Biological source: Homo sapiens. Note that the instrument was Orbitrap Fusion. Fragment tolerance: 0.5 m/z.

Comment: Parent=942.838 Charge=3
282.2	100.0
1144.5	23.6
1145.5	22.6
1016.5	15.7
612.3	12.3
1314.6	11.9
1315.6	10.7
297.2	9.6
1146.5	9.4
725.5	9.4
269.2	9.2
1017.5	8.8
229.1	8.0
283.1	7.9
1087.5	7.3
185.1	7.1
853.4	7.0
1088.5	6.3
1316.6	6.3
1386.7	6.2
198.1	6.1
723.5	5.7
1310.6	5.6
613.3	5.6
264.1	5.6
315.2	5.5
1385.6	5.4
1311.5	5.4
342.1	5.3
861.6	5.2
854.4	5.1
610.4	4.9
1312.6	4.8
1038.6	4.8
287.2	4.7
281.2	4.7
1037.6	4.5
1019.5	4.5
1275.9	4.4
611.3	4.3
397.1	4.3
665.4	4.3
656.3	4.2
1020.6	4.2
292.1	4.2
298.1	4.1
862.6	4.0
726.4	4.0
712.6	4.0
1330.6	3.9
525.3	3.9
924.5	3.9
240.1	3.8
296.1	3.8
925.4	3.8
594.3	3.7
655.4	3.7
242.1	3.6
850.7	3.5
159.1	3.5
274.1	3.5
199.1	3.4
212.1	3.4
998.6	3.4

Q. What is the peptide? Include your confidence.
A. AGSVPSLAAGLLFGSLAGLGAYQLSQDPR(+10)
Estimated probability: 99%
Could also be: none

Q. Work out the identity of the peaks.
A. y2 282.2, y10 1144.5, y8 1016.5, y5 or b7 612.3, y12 1314.6, y12 iso1 1315.6, b4-H2O 297.2, y6 725.5, y8 iso1 1017.5, y9 1087.5, y1 185.1, y7 853.4, y9 iso1 1088.5, b3-H2O 198.1, y2-H2O 264.1, b4 315.2, y13 1385.6, a4 287.2, b12 1037.6, b12-H2O 1019.5, y3 397.1, y4 525.3, b11 924.5

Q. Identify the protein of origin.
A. Transmembrane protein 14C (TMEM14C, Q9P0S9), residues 32 to 60.